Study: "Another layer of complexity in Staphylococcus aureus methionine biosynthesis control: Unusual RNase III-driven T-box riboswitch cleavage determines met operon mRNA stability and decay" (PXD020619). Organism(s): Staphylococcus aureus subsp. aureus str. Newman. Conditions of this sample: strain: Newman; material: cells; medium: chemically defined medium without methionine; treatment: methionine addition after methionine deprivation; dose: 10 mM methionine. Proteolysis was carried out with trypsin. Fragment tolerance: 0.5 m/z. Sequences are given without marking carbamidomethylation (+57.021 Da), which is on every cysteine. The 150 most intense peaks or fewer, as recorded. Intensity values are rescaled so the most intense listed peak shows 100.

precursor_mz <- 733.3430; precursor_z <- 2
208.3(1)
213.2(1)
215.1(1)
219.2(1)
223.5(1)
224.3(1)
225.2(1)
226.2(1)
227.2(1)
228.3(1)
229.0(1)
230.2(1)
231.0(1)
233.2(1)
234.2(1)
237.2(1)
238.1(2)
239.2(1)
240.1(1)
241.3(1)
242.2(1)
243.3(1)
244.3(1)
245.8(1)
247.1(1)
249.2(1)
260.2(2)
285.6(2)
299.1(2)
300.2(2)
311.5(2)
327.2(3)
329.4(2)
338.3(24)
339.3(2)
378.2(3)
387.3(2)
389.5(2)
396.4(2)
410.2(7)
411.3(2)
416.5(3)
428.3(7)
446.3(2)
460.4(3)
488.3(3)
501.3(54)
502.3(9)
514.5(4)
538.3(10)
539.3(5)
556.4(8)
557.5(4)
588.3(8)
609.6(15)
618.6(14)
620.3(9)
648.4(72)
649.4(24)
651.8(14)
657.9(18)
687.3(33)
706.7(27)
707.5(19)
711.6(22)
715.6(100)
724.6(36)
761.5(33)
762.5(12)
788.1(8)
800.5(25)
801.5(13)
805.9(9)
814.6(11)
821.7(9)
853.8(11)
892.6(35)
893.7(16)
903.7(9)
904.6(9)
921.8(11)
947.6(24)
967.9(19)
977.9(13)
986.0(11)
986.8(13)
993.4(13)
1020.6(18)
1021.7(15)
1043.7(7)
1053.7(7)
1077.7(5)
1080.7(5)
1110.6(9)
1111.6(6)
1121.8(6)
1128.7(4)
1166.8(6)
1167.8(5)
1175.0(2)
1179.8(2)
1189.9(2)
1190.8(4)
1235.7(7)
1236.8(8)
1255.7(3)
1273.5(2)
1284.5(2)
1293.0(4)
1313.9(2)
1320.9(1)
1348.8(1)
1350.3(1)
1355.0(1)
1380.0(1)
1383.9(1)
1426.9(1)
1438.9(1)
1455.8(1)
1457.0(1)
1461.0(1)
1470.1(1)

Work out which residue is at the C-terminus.
Arginine, symbol R.

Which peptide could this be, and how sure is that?
ETGGTQMLFYYR (high)

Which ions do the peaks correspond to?
648.4 (y4), 501.3 (y3), 724.6 (p-H2O 2+), 892.6 (y6), 761.5 (y5), 687.3 (b7-H2O), 800.5 (b8-H2O), 338.3 (y2), 649.4 (y4 iso1), 1020.6 (y7), 893.7 (y6 iso1), 609.6 (y10-H2O 2+), 618.6 (y10 2+), 762.5 (y5 iso1), 502.3 (y3 iso1), 1110.6 (b10-H2O), 556.4 (b6-H2O), 1235.7 (y10), 428.3 (b5-H2O), 1128.7 (b10), 327.2 (b4-H2O), 446.3 (b5)